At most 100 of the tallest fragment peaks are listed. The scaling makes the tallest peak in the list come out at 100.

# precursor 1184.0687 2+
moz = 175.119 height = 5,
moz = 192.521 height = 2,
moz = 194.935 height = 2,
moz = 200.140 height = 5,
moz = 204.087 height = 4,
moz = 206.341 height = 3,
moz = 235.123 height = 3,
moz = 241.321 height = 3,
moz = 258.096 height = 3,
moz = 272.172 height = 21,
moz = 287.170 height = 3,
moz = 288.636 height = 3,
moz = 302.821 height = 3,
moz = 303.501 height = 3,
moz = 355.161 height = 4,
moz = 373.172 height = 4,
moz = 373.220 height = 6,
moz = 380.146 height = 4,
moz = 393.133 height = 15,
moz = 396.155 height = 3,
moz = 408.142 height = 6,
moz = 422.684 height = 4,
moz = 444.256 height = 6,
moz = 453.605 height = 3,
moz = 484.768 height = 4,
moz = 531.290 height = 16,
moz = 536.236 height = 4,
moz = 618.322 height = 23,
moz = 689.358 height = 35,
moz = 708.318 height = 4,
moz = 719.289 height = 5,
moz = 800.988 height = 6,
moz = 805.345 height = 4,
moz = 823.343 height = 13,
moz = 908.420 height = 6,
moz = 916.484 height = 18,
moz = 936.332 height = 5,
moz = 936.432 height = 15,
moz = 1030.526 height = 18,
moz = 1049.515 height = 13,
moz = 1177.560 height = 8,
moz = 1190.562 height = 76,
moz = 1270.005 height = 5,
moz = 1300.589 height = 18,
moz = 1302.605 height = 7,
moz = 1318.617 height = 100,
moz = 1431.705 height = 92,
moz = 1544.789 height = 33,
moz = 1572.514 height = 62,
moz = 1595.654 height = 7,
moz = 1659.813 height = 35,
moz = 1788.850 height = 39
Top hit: AKSEYEDLLQC(+57.02)NNLASSATPR, probability 99%
Molecular formula: C98H159N29O37S | Cleavages seen: 17 of 20 | Order not fixed by the main ion series: A1-K2, E4-Y5, N13-L14
Interpreted peaks: 175.119: y1, 200.140: b2, 272.172: y2, 287.170: b3, 373.220: y3, 380.146: int SEY, 408.142: int YED, 444.256: y4, 531.290: y5, 618.322: y6, 689.358: y7, 708.318: b6, 805.345: b7-H2O, 823.343: b7, 916.484: y9, 936.432: b8, 1030.526: y10, 1049.515: b9, 1190.562: y11, 1318.617: y12, 1431.705: y13, 1544.789: y14, 1659.813: y15, 1788.850: y16

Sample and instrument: The specimen is from Schistosoma mansoni. The sample: material: esophageal fragment; time: adult, 45 days after mouse infection. The proteins underwent trypsin digestion.